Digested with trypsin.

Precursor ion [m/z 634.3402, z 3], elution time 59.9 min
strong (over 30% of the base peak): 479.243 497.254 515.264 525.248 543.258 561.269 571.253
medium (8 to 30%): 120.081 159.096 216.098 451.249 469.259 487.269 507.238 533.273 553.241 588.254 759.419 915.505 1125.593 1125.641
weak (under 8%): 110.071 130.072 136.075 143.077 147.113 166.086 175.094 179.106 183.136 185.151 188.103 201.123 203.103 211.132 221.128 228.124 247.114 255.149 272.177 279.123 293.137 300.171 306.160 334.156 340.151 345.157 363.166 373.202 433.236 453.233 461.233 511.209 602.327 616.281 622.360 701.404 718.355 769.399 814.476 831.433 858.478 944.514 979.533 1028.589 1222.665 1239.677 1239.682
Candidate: NTFWINPLGVHFSQIK, probability 90%
Mods: none
Elemental formula: C91H133N23O22
Explained intensity: 13%
Bond coverage: 10 of 15
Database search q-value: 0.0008
Measured neutral mass: 1899.999 Da
Residues whose order the peaks leave open: N1-T2, W4-I5, F12-I15
Matched peaks:
- 147.113: y1
- 622.360: y5
- 759.419: y6
- 858.478: y7
- 915.505: y8
- 1028.589: y9
- 1125.641: y10
- 1239.682: y11
- 216.098: b2
- 363.166: b3
- 1222.665: y11-NH3
- 345.157: b3-H2O
- 188.103: a2
- 110.071: Imm-H
- 120.081: Imm-F